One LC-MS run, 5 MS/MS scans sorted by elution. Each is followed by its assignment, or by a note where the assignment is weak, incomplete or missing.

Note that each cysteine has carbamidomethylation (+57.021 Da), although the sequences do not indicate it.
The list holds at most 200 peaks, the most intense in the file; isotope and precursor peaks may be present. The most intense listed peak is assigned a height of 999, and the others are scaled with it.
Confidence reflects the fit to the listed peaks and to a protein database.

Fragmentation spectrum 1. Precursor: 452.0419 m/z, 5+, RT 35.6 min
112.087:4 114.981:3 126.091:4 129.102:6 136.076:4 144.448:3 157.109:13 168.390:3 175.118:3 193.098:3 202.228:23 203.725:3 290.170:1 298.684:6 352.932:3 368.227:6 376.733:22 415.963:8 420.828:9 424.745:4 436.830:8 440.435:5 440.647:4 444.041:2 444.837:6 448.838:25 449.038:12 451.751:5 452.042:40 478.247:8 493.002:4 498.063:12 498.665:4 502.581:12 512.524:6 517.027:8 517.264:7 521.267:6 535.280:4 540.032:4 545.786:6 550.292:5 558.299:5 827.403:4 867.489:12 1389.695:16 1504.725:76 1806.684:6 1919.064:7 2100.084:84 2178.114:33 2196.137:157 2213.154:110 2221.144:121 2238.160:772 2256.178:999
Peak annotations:
175.118: y1 +R
298.684: y5++
376.733: y6++ +R
867.489: y7 +D
2100.084: y18
420.828: y18^5
1389.695: b12
1504.725: b13 +D
157.109: y1-H2O
290.170: y5-NH3++
452.042: precursor^5
2256.178: precursor
112.087: R-NH3 immonium
136.076: Y immonium
Peptide: RGLQYRGRGSEEDRAPRPR
Reliability: tentative
Precursor neutral mass: 2255.173 Da

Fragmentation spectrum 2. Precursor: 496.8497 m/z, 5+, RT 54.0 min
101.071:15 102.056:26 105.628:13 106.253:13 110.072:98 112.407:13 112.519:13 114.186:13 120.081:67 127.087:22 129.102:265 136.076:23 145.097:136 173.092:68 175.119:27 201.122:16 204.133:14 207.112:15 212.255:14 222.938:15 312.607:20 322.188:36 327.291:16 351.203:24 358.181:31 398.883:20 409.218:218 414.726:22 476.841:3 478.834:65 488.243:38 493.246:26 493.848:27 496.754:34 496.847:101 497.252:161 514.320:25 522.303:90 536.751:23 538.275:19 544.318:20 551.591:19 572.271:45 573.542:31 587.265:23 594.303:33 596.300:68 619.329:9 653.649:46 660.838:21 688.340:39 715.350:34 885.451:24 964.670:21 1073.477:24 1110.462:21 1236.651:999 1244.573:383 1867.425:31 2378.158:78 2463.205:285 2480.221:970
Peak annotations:
175.119: y1 +R
322.188: y2 +F
409.218: y3 +S
522.303: y4 +L
1236.651: y10
551.591: y14+++
173.092: b2 +TA
414.726: b7++
1244.573: b11
653.649: b17+++
145.097: a2
493.246: precursor-H2O^5
496.847: precursor^5
2480.221: precursor
201.122: internal LS
587.265: internal PDRSM
715.350: internal PDRSMK
102.056: E immonium
120.081: F immonium
Peptide: TAEKRLEGEDDPDRSMKLSFR
Reliability: fairly confident
Matched intensity: 65%; Precursor neutral mass: 2479.212 Da

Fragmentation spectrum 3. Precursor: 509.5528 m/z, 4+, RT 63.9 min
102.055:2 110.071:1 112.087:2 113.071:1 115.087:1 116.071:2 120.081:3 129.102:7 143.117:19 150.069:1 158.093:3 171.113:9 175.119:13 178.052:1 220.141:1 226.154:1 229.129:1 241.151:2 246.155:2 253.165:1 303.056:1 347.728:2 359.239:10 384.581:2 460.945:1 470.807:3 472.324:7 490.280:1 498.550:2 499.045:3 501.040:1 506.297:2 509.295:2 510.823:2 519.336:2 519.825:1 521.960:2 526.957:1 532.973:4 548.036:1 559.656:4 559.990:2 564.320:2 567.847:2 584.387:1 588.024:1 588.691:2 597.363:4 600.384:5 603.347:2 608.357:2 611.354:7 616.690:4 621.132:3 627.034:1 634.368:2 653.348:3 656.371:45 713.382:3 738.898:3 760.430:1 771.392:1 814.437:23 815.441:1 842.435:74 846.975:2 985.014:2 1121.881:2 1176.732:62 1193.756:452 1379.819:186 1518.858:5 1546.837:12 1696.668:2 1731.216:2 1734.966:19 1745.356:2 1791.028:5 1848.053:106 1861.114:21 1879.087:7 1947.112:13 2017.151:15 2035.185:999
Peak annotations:
175.119: y1 +R
246.155: y2 +A
359.239: y3 +L
472.324: y4 +L
600.384: y6 +GA
470.807: y9++ +ARL
1193.756: y11 +PR
1379.819: y13 +GE
171.113: b2 +AV
656.371: b6
842.435: b8 +GE
521.960: b15+++
559.656: b16+++ +L
158.093: y1-NH3
229.129: y2-NH3
1176.732: y11-NH3
1734.966: y16-NH3
1848.053: y17-NH3
1947.112: y18-NH3
653.348: b12-NH3++
1546.837: b15-NH3
143.117: a2
814.437: a8
2035.185: precursor
102.055: E immonium
112.087: R-NH3 immonium
559.990: b16+++ iso1
815.441: a8 iso1
Peptide: AVLRTDGEPRARLGALLAR
Reliability: tentative
Precursor neutral mass: 2034.182 Da

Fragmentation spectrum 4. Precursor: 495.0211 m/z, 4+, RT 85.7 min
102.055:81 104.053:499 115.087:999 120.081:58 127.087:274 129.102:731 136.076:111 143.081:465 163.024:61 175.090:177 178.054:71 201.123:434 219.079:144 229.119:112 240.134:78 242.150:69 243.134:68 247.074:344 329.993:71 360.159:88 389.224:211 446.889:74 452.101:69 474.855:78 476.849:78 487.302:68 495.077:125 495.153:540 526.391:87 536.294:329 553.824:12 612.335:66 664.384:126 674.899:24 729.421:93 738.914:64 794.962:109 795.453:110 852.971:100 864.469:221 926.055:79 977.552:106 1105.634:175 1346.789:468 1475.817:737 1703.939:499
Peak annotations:
389.224: y3 +SQR-(-0.98)
536.294: y4 +F
664.384: y5 +K
864.469: y7 +AE
977.552: y8 +I
1346.789: y11 +LQK
1475.817: y12 +E
794.962: y13++ +L
1703.939: y14 +D
612.335: y15+++ +M
143.081: b2 +AA
729.421: y12-H2O++
115.087: a2
201.123: internal DL-CO
219.079: internal MD-CO
229.119: internal DL
242.150: internal LQ
243.134: internal LE
247.074: internal MD
360.159: internal MDL
102.055: E immonium
104.053: M immonium
120.081: F immonium
795.453: y13++ iso1
Peptide: AAMDLELQKIAEKFSQR-(-0.98)
Reliability: confident
Matched intensity: 67%; Precursor neutral mass: 1976.055 Da

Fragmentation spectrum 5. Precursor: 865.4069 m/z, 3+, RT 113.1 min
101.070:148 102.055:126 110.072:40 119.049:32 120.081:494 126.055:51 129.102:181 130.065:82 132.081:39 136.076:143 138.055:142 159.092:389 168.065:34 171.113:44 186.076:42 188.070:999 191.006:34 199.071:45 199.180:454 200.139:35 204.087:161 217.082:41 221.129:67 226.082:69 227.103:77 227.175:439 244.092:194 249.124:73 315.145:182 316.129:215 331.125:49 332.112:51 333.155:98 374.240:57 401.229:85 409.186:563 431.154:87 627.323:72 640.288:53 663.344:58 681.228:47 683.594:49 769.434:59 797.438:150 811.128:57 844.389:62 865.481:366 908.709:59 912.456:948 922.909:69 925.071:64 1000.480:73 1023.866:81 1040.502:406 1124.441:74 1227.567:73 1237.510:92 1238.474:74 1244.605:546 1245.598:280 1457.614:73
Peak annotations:
333.155: y2 +QW
844.389: y7
1000.480: y8 +R
1244.605: y10 +PF
227.175: b2 +LL
374.240: b3 +F
1237.510: b11
315.145: y2-H2O
316.129: y2-NH3
431.154: y3-NH3
1227.567: y10-NH3
199.180: a2
331.125: internal SEN
332.112: internal TDD
401.229: internal PFR
627.323: internal PFRPE
640.288: internal PEGLDQ
101.070: Q immonium
102.055: E immonium
120.081: F immonium
159.092: W immonium
1245.598: y10 iso1
Peptide: LLFTDDSDSENLPFRPEGLDQW
Reliability: fairly confident
Matched intensity: 41%; Precursor neutral mass: 2593.199 Da

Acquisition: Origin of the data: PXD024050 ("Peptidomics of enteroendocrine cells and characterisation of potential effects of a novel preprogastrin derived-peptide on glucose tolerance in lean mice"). The sample was sourced from Mus musculus. Peptidomics of mouse enteroendocrine cells (FACS-purified NeuroD1/YFP-positive cells), gastrointestinal tissue and primary intestinal culture supernatants to identify novel gut-derived peptides. Designs include regional comparison along the gut, basal versus forskolin/IBMX/glucose-stimulated secretion, and lean versus high fat diet-fed mice. Selected candidate peptides were then tested in vivo for effects on glucose tolerance. The peptides were analyzed without enzymatic digestion. Note that the instrument was Q Exactive.